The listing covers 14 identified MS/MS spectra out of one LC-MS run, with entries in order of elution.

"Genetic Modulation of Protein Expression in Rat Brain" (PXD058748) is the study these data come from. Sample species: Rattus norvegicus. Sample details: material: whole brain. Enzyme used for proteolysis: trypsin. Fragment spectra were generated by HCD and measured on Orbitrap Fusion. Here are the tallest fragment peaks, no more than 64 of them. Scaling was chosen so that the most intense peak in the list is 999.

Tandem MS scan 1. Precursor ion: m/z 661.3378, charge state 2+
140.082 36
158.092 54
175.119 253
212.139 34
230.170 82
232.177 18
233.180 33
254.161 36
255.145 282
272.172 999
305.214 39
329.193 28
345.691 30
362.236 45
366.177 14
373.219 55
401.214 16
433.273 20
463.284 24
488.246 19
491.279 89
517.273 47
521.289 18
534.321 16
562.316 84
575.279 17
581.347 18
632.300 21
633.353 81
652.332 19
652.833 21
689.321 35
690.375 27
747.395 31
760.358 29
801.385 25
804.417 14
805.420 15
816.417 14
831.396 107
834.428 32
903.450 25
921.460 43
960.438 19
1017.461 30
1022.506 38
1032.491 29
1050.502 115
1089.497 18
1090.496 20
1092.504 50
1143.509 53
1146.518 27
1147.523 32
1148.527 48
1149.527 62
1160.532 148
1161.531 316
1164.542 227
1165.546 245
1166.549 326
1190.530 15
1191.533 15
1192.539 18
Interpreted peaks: 175.119: y1 +R, 272.172: y2 +P, 401.214: y3 +E, 488.246: y4 +S, 575.279: y5 +S, 632.300: y6 +G, 689.321: y7 +G, 760.358: y8 +A, 831.396: y9 +A, 960.438: y10 +E, 362.236: b1 +[TMTpro]-G, 491.279: b2 +E, 562.316: b3 +A, 633.353: b4 +A, 690.375: b5 +G, 747.395: b6 +G, 834.428: b7 +S, 921.460: b8 +S, 1050.502: b9 +E, 158.092: y1-NH3, 254.161: y2-H2O, 255.145: y2-NH3, 816.417: b7-H2O, 903.450: b8-H2O, 1032.491: b9-H2O, 463.284: a2, 534.321: a3, 1022.506: a9, 652.332: precursor-H2O²⁺, 305.214: cleaved tag, 652.833: precursor-H2O²⁺ isotope
Top candidate: [TMTpro]-GEAAGGSSEPR (99%)
Elemental formula: C47[13C]7H89N15[15N]2O21

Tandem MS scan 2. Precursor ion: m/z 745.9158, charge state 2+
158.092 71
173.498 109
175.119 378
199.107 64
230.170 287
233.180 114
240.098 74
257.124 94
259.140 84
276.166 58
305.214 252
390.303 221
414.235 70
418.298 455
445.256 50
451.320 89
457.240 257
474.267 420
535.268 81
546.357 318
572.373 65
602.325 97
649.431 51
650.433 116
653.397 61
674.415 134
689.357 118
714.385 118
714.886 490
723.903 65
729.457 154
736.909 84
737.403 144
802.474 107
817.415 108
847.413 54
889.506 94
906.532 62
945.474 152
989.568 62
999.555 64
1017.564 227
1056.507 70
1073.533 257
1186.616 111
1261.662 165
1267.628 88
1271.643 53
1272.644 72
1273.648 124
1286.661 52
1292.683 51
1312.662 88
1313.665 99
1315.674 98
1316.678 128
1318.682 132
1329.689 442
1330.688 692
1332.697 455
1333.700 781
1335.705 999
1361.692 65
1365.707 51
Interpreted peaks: 175.119: y1 +R, 276.166: y2 +T, 474.267: y4 +PT, 602.325: y5 +Q, 689.357: y6 +S, 817.415: y7 +Q, 945.474: y8 +Q, 1073.533: y9 +Q, 418.298: b1 +[TMTpro]-L, 546.357: b2 +Q, 674.415: b3 +Q, 802.474: b4 +Q, 889.506: b5 +S, 1017.564: b6 +Q, 158.092: y1-NH3, 259.140: y2-NH3, 457.240: y4-NH3, 1056.507: y9-NH3, 999.555: b6-H2O, 390.303: a1, 989.568: a6, 736.909: precursor-H2O²⁺, 737.403: precursor-NH3²⁺, 305.214: cleaved tag
Top candidate: [TMTpro]-LQQQSQPTTR (99%)
Elemental formula: C56[13C]7H108N18[15N]2O21

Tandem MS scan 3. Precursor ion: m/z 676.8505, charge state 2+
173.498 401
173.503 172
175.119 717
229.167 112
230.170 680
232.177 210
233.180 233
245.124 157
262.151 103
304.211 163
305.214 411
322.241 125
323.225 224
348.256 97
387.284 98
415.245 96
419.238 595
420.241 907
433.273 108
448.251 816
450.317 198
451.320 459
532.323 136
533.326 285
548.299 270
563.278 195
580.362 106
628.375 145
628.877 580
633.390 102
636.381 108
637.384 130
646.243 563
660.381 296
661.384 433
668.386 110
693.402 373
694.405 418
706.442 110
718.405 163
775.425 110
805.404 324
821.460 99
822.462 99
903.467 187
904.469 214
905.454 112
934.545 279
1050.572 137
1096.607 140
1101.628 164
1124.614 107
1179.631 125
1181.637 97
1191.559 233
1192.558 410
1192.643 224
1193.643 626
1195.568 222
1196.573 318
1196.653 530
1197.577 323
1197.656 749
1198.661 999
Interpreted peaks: 175.119: y1 +R, 262.151: y2 +S, 448.251: y4 +SV, 563.278: y5 +D, 805.404: y7 +IE, 433.273: b1 +[TMTpro]-Q, 548.299: b2 +D, 661.384: b3 +I, 905.454: b5 +ED, 245.124: y2-NH3, 633.390: a3, 305.214: cleaved tag
Top candidate: [TMTpro]-QDIEDSVSR (99%)
Elemental formula: C49[13C]7H94N14[15N]2O22

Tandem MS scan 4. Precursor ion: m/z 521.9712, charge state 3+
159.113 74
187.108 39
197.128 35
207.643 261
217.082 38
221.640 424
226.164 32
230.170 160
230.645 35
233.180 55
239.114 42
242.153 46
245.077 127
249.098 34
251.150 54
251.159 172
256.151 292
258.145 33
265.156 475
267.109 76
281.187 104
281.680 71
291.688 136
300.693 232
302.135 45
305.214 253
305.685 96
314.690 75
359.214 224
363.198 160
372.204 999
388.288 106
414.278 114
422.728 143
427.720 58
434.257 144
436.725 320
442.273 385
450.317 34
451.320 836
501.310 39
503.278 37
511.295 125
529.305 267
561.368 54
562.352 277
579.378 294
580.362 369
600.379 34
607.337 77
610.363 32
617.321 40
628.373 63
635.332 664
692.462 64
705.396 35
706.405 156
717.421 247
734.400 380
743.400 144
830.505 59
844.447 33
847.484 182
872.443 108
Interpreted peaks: 451.320: y1 +K[TMTpro], 226.164: y1²⁺, 579.378: y2 +Q, 692.462: y3 +L, 442.273: b1 +[TMTpro]-H, 221.640: b1²⁺, 529.305: b2 +S, 265.156: b2²⁺, 628.373: b3 +V, 314.690: b3²⁺, 743.400: b4 +D, 372.204: b4²⁺, 872.443: b5 +E, 436.725: b5²⁺, 561.368: y2-H2O, 562.352: y2-NH3, 281.680: y2-NH3²⁺, 511.295: b2-H2O, 256.151: b2-H2O²⁺, 610.363: b3-H2O, 305.685: b3-H2O²⁺, 363.198: b4-H2O²⁺, 427.720: b5-H2O²⁺, 414.278: a1, 501.310: a2, 600.379: a3, 844.447: a5, 159.113: int SV-CO, 187.108: int SV, 217.082: int DE-CO, 245.077: int DE, 302.135: int SVD, 305.214: cleaved tag
Top candidate: [TMTpro]-HSVDELQK[TMTpro] (99%)
Elemental formula: C56[13C]14H116N14[15N]4O21

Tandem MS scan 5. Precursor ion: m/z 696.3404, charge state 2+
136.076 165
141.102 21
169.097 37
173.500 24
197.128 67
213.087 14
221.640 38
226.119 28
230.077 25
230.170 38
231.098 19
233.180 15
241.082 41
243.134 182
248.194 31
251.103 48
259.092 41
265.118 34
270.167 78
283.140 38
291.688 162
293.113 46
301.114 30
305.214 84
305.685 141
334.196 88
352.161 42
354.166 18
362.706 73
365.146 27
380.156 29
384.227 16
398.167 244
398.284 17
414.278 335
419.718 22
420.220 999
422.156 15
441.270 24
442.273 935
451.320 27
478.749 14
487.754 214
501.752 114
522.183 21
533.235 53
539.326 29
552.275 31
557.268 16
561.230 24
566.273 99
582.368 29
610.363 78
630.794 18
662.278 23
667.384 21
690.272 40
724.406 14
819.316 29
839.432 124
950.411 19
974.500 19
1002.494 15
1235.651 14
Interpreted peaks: 950.411: y9, 442.273: b1 +[TMTpro]-H, 539.326: b2 +P, 610.363: b3 +A, 667.384: b4 +G, 724.406: b5 +G, 362.706: b5²⁺, 839.432: b6 +D, 420.220: b6²⁺, 1002.494: b7 +Y, 501.752: b7²⁺, 566.273: b8²⁺ +E, 630.794: b9²⁺ +E, 243.134: y2-H2O, 557.268: b8-H2O²⁺, 414.278: a1, 582.368: a3, 974.500: a7, 141.102: int PA-CO, 169.097: int PA, 226.119: int PAG, 230.077: int GGD, 231.098: int EE-CO, 241.082: int EE-H2O, 259.092: int EE, 265.118: int YE-CO, 283.140: int PAGG, 293.113: int YE, 301.114: int AGGD, 398.167: int PAGGD, 422.156: int YEE, 561.230: int PAGGDY, 136.076: Y immonium, 305.214: cleaved tag
Top candidate: [TMTpro]-HPAGGDYEEL (99%)
Elemental formula: C55[13C]7H91N13[15N]2O21

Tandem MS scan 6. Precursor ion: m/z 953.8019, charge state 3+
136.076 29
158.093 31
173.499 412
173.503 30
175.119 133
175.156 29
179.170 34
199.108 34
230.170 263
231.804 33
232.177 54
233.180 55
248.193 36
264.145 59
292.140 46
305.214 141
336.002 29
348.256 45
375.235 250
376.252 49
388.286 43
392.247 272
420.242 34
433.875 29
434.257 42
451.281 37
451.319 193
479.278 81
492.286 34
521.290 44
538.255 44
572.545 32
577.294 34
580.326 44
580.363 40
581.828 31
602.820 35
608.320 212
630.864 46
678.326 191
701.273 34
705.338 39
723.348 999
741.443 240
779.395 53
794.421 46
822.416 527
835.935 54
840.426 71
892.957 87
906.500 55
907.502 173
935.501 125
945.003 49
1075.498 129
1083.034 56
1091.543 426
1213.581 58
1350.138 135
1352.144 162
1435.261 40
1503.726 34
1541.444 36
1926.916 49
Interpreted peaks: 175.119: y1 +R, 375.235: y3 +LS, 577.294: y5 +SD, 1075.498: y10, 538.255: y10²⁺, 1926.916: y19, 1091.543: y21²⁺ +VR, 1213.581: y23²⁺ +ED, 434.257: b1 +[TMTpro]-E, 678.326: b3 +ED, 608.320: b8²⁺, 779.395: b12²⁺, 835.935: b13²⁺ +L, 892.957: b14²⁺ +N, 158.093: y1-NH3, 1083.034: y21-NH3²⁺, 305.214: cleaved tag
Top candidate: [TMTpro]-EEDVRPNAASPSLNPGSQESDLSR (90%)
Elemental formula: C111[13C]7H192N34[15N]2O46

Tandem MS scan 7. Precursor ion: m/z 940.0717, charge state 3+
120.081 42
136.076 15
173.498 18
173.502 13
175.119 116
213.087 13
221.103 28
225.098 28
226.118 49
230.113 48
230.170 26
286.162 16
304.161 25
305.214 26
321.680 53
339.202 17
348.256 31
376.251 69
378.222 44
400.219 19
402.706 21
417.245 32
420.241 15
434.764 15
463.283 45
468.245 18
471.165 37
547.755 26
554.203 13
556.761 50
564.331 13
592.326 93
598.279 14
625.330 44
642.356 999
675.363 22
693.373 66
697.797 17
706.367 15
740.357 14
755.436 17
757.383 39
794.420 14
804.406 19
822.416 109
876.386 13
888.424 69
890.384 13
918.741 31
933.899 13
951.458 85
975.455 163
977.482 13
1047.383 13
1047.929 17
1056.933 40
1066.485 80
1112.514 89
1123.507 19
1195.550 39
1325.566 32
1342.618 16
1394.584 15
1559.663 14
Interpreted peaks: 175.119: y1 +R, 304.161: y2 +E, 417.245: y3 +L, 642.356: y5 +PQ, 321.680: y5²⁺, 757.383: y6 +D, 888.424: y7 +M, 975.455: y8 +S, 1112.514: y9 +H, 556.761: y9²⁺, 933.899: y16²⁺, 376.251: b1 +[TMTpro]-A, 463.283: b2 +S, 592.326: b3 +E, 693.373: b4 +T, 822.416: b5 +E, 951.458: b6 +E, 400.219: y3-NH3, 625.330: y5-NH3, 740.357: y6-NH3, 547.755: y9-H2O²⁺, 1195.550: y10-CH4SO, 1342.618: y11-CH4SO, 675.363: b4-H2O, 804.406: b5-H2O, 1394.584: b11-NH3, 348.256: a1, 564.331: a3, 794.420: a5, 213.087: int DP, 225.098: int HS, 226.118: int PQ, 339.202: int PQL, 468.245: int PQLE, 471.165: int HSMD, 120.081: F immonium, 305.214: cleaved tag
Top candidate: [TMTpro]-ASETEENGSDSFM[Oxidation]HSMDPQLER at M+1 (90%)
Elemental formula: C108[13C]7H178N30[15N]2O46S2

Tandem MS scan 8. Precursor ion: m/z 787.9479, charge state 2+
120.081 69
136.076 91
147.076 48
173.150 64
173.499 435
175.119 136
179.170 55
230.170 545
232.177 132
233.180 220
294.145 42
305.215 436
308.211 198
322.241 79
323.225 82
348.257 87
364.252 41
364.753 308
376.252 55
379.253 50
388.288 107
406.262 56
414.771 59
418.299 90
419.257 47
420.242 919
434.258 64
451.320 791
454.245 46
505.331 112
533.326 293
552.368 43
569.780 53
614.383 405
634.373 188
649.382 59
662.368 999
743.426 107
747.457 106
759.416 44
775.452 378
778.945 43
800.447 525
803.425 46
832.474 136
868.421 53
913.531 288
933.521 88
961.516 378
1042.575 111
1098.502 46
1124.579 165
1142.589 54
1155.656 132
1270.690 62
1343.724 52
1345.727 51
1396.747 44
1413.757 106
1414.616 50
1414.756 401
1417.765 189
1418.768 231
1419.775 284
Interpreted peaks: 451.320: y1 +K[TMTpro], 614.383: y2 +Y, 743.426: y3 +E, 800.447: y4 +G, 913.531: y5 +I, 1042.575: y6 +E, 1155.656: y7 +L, 420.242: b1 +[TMTpro]-D, 533.326: b2 +L, 662.368: b3 +E, 775.452: b4 +I, 832.474: b5 +G, 961.516: b6 +E, 1124.579: b7 +Y, 505.331: a2, 634.373: a3, 747.457: a4, 933.521: a6, 778.945: precursor-H2O²⁺, 136.076: Y immonium, 305.215: cleaved tag
Top candidate: [TMTpro]-DLEIGEYK[TMTpro] (99%)
Elemental formula: C59[13C]14H117N11[15N]4O22

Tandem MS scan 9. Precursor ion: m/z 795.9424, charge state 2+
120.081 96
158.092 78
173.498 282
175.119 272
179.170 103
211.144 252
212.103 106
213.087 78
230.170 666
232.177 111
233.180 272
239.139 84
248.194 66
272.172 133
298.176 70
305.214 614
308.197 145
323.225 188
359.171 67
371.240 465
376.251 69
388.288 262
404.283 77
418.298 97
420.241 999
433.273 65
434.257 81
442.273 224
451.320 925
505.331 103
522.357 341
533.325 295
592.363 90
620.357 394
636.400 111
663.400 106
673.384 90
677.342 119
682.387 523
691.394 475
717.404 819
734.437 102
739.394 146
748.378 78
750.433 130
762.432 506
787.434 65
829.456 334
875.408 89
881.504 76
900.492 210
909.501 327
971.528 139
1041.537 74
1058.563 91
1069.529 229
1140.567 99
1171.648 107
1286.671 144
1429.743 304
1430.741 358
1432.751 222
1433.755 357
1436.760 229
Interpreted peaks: 451.320: y1 +K[TMTpro], 522.357: y2 +A, 682.387: y3 +C[Carbamidomethyl], 829.456: y4 +F, 900.492: y5 +A, 971.528: y6 +A, 1058.563: y7 +S, 1171.648: y8 +L, 420.241: b1 +[TMTpro]-D, 533.325: b2 +L, 620.357: b3 +S, 691.394: b4 +A, 762.432: b5 +A, 909.501: b6 +F, 1069.529: b7 +C[Carbamidomethyl], 1140.567: b8 +A, 1041.537: y7-NH3, 673.384: b4-H2O, 505.331: a2, 592.363: a3, 663.400: a4, 734.437: a5, 881.504: a6, 787.434: precursor-NH3²⁺, 120.081: F immonium, 305.214: cleaved tag
Top candidate: [TMTpro]-DLSAAFC[Carbamidomethyl]AK[TMTpro] (99%)
Elemental formula: C58[13C]14H117N13[15N]4O20S

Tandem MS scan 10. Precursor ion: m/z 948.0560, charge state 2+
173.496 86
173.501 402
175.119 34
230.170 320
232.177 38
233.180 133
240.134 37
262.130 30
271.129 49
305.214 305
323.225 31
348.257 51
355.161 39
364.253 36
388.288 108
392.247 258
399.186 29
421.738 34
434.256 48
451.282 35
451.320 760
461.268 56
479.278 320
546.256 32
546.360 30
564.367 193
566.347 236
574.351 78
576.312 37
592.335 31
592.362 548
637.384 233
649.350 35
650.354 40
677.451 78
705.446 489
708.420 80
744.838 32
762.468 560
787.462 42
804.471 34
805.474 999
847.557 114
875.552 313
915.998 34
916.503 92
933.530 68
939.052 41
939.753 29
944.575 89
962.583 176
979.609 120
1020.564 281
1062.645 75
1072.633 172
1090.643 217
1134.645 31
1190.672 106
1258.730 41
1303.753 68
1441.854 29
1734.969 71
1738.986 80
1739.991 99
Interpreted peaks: 451.320: y1 +K[TMTpro], 566.347: y2 +D, 637.384: y3 +A, 708.420: y4 +A, 805.474: y5 +P, 933.530: y6 +Q, 1020.564: y7 +S, 1190.672: y9 +GI, 1303.753: y10 +L, 392.247: b1 +[TMTpro]-S, 479.278: b2 +S, 592.362: b3 +L, 705.446: b4 +L, 762.468: b5 +G, 875.552: b6 +I, 962.583: b7 +S, 1090.643: b8 +Q, 1258.730: b10 +PA, 787.462: y5-H2O, 916.503: y6-NH3, 461.268: b2-H2O, 574.351: b3-H2O, 944.575: b7-H2O, 1072.633: b8-H2O, 364.253: a1, 451.282: a2, 564.367: a3, 677.451: a4, 847.557: a6, 1062.645: a8, 939.052: precursor-H2O²⁺, 240.134: int PAA, 355.161: int PAAD, 305.214: cleaved tag
Top candidate: [TMTpro]-SSLLGISQPAADK[TMTpro] (99%)
Elemental formula: C71[13C]14H145N17[15N]4O26

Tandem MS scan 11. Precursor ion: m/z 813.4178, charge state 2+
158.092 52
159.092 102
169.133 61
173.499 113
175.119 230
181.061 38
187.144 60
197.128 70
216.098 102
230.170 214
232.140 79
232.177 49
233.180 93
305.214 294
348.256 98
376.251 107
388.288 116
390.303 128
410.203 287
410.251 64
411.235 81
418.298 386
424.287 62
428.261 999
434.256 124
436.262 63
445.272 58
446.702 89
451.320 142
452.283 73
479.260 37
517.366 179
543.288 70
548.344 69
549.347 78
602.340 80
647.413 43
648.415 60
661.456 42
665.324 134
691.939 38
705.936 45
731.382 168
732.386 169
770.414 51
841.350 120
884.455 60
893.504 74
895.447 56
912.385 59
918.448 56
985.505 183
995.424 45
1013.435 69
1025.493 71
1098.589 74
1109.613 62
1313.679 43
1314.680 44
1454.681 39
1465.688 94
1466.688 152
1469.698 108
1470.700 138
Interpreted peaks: 175.119: y1 +R, 602.340: y4 +WLQ, 731.382: y5 +E, 452.283: b1 +[TMTpro]-F, 895.447: b5, 158.092: y1-NH3, 424.287: a1, 159.092: W immonium, 305.214: cleaved tag
Top candidate: [TMTpro]-FQEADEWLQR (90%)
Elemental formula: C67[13C]7H109N17[15N]2O22

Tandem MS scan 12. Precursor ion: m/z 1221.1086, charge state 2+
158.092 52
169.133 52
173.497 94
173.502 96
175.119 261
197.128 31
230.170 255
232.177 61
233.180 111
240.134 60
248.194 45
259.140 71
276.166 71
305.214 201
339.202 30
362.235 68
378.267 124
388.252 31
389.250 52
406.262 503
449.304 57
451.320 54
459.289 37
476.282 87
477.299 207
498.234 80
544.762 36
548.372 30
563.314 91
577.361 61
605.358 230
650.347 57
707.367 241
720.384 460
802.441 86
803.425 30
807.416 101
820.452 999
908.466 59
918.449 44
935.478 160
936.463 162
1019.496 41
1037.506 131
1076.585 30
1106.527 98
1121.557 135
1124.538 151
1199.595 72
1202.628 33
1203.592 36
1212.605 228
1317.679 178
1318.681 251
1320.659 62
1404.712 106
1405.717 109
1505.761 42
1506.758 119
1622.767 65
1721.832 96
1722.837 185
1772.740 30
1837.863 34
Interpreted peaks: 175.119: y1 +R, 276.166: y2 +T, 389.250: y3 +L, 476.282: y4 +S, 563.314: y5 +S, 650.347: y6 +S, 707.367: y7 +G, 820.452: y8 +L, 935.478: y9 +D, 1121.557: y10 +W, 1317.679: y12 +PV, 1404.712: y13 +S, 1505.761: y14 +T, 1721.832: y16 +SE, 406.262: b1 +[TMTpro]-T, 477.299: b2 +A, 605.358: b3 +Q, 720.384: b4 +D, 807.416: b5 +S, 936.463: b6 +E, 1037.506: b7 +T, 1124.538: b8 +S, 1320.659: b10 +PV, 158.092: y1-NH3, 259.140: y2-NH3, 802.441: y8-H2O, 803.425: y8-NH3, 459.289: b2-H2O, 918.449: b6-H2O, 1019.496: b7-H2O, 1106.527: b8-H2O, 378.267: a1, 449.304: a2, 577.361: a3, 908.466: a6, 1212.605: precursor-NH3²⁺, 169.133: int PV-CO, 197.128: int PV, 498.234: int PVWD, 305.214: cleaved tag, 1318.681: y12 isotope, 1405.717: y13 isotope, 1722.837: y16 isotope
Top candidate: [TMTpro]-TAQDSETSPVWDLGSSSLTR (99%)
Elemental formula: C97[13C]7H166N26[15N]2O39

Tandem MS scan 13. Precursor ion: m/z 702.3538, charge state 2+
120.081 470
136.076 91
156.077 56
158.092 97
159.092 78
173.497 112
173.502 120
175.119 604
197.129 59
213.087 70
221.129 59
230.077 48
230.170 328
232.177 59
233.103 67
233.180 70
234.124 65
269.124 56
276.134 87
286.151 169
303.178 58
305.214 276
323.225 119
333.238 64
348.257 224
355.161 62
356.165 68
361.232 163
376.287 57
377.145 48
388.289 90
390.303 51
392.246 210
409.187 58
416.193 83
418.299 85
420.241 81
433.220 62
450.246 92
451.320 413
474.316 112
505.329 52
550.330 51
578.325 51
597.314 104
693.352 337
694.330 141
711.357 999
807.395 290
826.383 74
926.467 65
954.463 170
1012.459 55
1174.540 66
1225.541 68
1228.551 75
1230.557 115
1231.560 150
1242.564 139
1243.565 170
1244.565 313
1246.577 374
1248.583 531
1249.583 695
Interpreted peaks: 175.119: y1 +R, 303.178: y2 +Q, 450.246: y3 +F, 597.314: y4 +F, 711.357: y5 +N, 826.383: y6 +D, 1012.459: y7 +W, 392.246: b1 +[TMTpro]-S, 578.325: b2 +W, 693.352: b3 +D, 807.395: b4 +N, 954.463: b5 +F, 158.092: y1-NH3, 286.151: y2-NH3, 433.220: y3-NH3, 694.330: y5-NH3, 550.330: a2, 926.467: a5, 377.145: int DNF, 409.187: int NFF, 120.081: F immonium, 159.092: W immonium, 305.214: cleaved tag
Top candidate: [TMTpro]-SWDNFFQR (99%)
Elemental formula: C59[13C]7H91N15[15N]2O17

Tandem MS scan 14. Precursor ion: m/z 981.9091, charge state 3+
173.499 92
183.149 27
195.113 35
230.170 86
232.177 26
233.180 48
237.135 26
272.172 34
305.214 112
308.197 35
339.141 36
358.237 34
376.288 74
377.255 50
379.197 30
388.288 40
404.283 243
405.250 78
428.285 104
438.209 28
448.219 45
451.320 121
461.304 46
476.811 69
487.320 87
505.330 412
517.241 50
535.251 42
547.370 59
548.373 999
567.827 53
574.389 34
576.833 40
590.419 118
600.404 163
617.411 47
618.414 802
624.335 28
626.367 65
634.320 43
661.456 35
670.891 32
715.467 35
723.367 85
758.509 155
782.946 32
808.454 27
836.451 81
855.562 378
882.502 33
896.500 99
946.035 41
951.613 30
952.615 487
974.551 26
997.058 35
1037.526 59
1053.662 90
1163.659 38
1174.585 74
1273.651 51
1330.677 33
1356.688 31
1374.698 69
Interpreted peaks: 451.320: y1 +K[TMTpro], 548.373: y2 +P, 661.456: y3 +I, 758.509: y4 +P, 855.562: y5 +P, 428.285: y5²⁺, 952.615: y6 +P, 476.811: y6²⁺, 1053.662: y7 +T, 1163.659: y20²⁺, 404.283: b1 +[TMTpro]-V, 505.330: b2 +T, 618.414: b3 +I, 715.467: b4 +P, 896.500: b15²⁺, 946.035: b16²⁺ +V, 487.320: b2-H2O, 600.404: b3-H2O, 376.288: a1, 590.419: a3, 195.113: int PP, 237.135: int HV, 308.197: int IPP, 339.141: int SNH, 379.197: int PPPS, 405.250: int IPPP, 438.209: int SNHV, 305.214: cleaved tag
Top candidate: [TMTpro]-VTIPPPSSSVAISNHVTPPPIPK[TMTpro] (99%)
Elemental formula: C123[13C]14H225N29[15N]4O37